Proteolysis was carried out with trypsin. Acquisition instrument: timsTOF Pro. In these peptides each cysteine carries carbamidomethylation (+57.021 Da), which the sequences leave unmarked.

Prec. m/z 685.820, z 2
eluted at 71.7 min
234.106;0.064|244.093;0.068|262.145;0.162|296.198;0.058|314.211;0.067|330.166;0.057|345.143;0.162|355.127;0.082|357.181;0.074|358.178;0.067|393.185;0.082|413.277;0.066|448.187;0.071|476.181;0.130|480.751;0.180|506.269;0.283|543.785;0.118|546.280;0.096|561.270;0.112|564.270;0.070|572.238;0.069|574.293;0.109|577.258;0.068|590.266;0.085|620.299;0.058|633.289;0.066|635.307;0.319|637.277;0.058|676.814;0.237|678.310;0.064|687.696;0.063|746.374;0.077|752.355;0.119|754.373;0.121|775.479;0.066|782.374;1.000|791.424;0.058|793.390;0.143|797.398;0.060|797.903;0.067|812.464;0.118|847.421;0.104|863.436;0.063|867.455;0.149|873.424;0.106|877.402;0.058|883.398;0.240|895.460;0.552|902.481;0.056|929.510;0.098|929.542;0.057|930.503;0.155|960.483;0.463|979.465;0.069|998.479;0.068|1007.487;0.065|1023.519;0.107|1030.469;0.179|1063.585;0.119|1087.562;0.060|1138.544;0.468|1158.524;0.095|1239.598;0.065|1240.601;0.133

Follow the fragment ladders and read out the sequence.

The 2+ precursor ion, m/z 685.820, has neutral mass 1369.625 Da.

Beginning at water plus a proton (19.018), read the y ions from the C-terminus:
y 393.185: +374.167 = an unread stretch
y 506.269: +113.084 = L/I
y 635.307: +129.038 = E
y 782.374: +147.067 = F
y 895.460: +113.086 = L/I
y 1023.519: +128.059 = Q
y 1138.544: +115.025 = D
y 1239.598: +101.054 = T
Gap from the last y ion to MH+: 131.03 = M

That gives MTDQLFEL{374.167}; these steps do not settle the rest. I and L are not distinguished.

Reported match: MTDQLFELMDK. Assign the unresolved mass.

- MDK: calculated 374.162, observed 374.167
Whole peptide: calculated 1369.626 Da, measured 1369.625.

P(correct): 99%
Annotation:
* 782.374 = y6
* 895.460 = y7
* 1138.544 = y9
* 635.307 = y5
* 506.269 = y4
* 676.814 = prec-H2O 2+
* 345.143 = int. TDQ
* 476.181 = b4
* 561.270 = y9-NH3 2+
* 1023.519 = y8
* 393.185 = y3
* 448.187 = a4
* 572.238 = b5-NH3
* 244.093 = int. DQ
* 1239.598 = y10
* 620.299 = y10 2+